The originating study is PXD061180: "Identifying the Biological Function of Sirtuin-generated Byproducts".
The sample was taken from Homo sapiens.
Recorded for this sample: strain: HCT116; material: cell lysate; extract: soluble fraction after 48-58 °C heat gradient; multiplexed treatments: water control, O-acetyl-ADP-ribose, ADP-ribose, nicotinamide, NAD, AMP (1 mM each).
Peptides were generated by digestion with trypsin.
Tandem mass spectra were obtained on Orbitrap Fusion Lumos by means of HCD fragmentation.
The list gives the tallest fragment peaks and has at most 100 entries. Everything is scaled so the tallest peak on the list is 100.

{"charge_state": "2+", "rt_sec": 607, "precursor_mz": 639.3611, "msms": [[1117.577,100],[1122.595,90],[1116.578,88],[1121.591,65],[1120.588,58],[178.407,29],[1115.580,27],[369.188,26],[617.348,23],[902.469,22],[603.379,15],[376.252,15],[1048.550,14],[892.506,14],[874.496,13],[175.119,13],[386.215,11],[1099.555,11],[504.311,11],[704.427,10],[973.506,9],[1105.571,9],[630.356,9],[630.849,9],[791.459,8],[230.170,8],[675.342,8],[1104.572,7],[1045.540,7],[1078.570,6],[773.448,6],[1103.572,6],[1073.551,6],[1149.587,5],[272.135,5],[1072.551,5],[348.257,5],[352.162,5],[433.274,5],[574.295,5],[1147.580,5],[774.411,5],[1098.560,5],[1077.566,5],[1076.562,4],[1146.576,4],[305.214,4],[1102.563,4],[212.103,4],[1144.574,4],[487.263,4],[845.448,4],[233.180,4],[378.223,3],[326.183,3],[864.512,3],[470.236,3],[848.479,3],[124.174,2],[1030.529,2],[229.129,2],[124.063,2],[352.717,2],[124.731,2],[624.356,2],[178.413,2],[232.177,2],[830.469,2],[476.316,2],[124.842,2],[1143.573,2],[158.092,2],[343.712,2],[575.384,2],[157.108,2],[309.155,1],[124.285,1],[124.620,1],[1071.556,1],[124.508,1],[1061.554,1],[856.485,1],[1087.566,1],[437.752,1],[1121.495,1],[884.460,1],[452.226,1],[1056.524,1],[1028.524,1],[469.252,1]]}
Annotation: 175.119: y1 +R, 386.215: y3 +PN, 487.263: y4 +T, 574.295: y5 +S, 675.342: y6 +T, 774.411: y7 +V, 845.448: y8 +A, 902.469: y9 +G, 376.252: b1 +[TMTpro]-A, 433.274: b2 +G, 504.311: b3 +A, 603.379: b4 +V, 704.427: b5 +T, 791.459: b6 +S, 892.506: b7 +T, 157.108: y1-H2O, 158.092: y1-NH3, 272.135: y2-NH3, 369.188: y3-NH3, 469.252: y4-H2O, 470.236: y4-NH3, 884.460: y9-H2O, 773.448: b6-H2O, 874.496: b7-H2O, 348.257: a1, 476.316: a3, 575.384: a4, 864.512: a7, 630.356: parent-H2O^2+, 630.849: parent-NH3^2+, 305.214: whole tag
Match: [TMTpro]-AGAVTSTPNR, probability 0.99
Elemental formula: C47[13C]7H93N15[15N]2O18; Calculated monoisotopic mass: 1276.7060 Da; Cleavages seen: 8 of 9; Protein's organism: Homo sapiens; Neutral mass: 1276.708 Da